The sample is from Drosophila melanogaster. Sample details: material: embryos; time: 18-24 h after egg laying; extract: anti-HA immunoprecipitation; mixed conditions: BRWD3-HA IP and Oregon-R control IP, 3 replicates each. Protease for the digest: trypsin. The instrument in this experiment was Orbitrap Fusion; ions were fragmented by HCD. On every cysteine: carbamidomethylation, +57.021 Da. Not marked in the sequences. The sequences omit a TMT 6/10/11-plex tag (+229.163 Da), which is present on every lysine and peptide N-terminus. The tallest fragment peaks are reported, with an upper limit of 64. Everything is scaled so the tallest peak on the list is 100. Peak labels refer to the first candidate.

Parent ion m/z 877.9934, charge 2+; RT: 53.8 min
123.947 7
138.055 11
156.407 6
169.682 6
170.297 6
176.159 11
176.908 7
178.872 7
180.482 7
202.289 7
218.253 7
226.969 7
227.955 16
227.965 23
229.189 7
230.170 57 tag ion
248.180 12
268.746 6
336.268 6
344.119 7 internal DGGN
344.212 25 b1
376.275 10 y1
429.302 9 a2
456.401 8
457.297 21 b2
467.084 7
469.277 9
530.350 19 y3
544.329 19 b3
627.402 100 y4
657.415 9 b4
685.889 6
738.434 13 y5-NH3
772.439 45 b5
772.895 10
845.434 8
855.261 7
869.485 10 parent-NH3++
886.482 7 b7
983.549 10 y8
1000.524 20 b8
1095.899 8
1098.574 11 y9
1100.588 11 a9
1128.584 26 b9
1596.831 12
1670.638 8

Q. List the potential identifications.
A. NLSLDGGNQPPGK (near certain)

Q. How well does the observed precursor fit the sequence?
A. Since the calculated m/z is 877.9937, the error works out to -0.3 ppm.

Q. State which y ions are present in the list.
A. y1, y3, y4, y8 and y9.

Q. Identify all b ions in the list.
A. b1, b2, b3, b4, b5, b7, b8 and b9.

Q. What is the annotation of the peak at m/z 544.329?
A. What appears at m/z 544.329 is b3, namely the first 3 residues (NLS), charge 1+.